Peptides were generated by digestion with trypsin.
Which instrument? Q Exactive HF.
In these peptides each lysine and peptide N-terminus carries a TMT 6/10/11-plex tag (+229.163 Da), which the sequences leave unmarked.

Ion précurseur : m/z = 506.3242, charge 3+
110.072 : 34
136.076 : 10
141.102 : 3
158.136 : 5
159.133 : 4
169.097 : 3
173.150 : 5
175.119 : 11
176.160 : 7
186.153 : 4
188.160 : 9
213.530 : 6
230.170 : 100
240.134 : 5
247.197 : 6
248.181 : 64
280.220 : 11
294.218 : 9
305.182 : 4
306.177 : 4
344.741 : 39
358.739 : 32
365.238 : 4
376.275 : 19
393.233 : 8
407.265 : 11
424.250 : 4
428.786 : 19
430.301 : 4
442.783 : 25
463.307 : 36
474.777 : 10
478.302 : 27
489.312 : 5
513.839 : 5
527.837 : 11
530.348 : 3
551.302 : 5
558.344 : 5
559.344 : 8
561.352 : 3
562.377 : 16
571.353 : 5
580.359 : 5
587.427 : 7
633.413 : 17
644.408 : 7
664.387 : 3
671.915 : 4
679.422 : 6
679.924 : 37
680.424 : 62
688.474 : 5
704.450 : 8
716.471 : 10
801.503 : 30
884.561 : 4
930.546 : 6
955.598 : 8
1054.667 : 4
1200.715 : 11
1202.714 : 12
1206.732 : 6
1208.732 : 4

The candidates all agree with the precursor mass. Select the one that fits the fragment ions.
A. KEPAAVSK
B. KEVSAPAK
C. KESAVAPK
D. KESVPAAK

A, sequence KEPAAVSK. Tally of matched b and y ions: 19 for A, 8 for B, 8 for C and 8 for D.

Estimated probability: 99%
Peak identities:
376.275  y1
463.307  y2
562.377  y3
633.413  y4
704.450  y5
801.503  y6
930.546  y7
587.427  b1
294.218  b1²⁺
716.471  b2
358.739  b2²⁺
407.265  b3²⁺
884.561  b4
442.783  b4²⁺
955.598  b5
478.302  b5²⁺
1054.667  b6
527.837  b6²⁺
571.353  b7²⁺
688.474  a2
240.134  int(PAA)
230.170  intact tag